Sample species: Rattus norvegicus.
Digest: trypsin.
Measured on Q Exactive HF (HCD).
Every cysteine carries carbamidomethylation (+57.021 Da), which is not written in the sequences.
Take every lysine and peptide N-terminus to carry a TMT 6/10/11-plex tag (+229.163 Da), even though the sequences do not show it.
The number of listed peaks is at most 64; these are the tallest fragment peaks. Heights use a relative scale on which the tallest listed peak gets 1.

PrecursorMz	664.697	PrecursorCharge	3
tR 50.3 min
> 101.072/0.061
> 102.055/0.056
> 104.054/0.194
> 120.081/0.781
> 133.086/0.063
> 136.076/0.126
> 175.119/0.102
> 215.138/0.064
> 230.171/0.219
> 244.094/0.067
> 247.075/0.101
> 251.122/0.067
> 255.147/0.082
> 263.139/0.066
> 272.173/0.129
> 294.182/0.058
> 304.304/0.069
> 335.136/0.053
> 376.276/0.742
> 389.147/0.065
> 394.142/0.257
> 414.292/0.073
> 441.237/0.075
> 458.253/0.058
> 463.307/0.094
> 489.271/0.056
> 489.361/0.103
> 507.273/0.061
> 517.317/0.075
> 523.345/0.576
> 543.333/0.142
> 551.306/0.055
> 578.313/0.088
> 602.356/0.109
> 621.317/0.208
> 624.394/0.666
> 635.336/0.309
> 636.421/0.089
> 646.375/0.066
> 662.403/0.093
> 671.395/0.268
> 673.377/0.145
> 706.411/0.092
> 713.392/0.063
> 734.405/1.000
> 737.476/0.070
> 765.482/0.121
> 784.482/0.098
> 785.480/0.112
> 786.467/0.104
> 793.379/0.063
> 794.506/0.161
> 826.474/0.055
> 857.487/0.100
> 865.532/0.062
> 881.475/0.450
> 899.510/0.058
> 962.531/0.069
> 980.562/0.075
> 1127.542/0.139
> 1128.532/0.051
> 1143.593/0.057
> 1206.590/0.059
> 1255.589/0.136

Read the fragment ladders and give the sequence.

The precursor sits at m/z 664.697 with charge 3+, so the neutral mass is 1991.069 Da.

y series, C-terminal end first, starting from the mass of water plus a proton (19.018):
y1 376.276: +357.258 = K(+229.16)
y2 523.345: +147.069 = F
y3 624.394: +101.049 = T
y4 737.476: +113.082 = L/I
y5 794.506: +57.030 = G
y6 865.532: +71.026 = A
y7 980.562: +115.030 = D
Last y -> MH+ (whole peptide): 1011.51 = residues not identified by this step

From the N-terminus, the b series, with one proton (1.007) as its origin:
b2 507.273: +506.266 = a gap consistent with N + Y, after taking off the terminal +229.16
b3 578.313: +71.040 = A
b4 635.336: +57.023 = G
b5 734.405: +99.069 = V
b6 881.475: +147.070 = F
b8 1127.542: +246.067 = a gap consistent with D + M
b? 1255.589: +128.047 = a gap consistent with Q, or A + G

b 881.475 plus y 980.562 differs from the neutral mass plus two protons by 131.05 = M

Reading, N- to C-terminus: <506.266>AGVFMDAGLTFK (unresolved stretches are given as masses). L is written for L/I.

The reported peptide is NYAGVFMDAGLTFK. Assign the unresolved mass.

- (tmt)-NY: calculated 506.269, observed 506.266
Peptide mass: 1991.059 Da (calculated).

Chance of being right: 99%
Matched peaks: 734.41 [b5]; 120.08 [imm(F)]; 376.28 [y1]; 624.39 [y3]; 523.35 [y2]; 881.48 [b6]; 635.34 [b4]; 394.14 [int(FMD)]; 230.17 [tag ion]; 104.05 [imm(M)]; 794.51 [y5]; 1127.54 [b8]; 1255.59 [b10]; 136.08 [imm(Y)]; 247.08 [int(MD)]; 706.41 [a5]; 578.31 [b3]; 980.56 [y7]; 737.48 [y4]; 244.09 [int(DAG)]; 215.14 [int(LT)]; 865.53 [y6]; 507.27 [b2]; 489.27 [b2-H2O]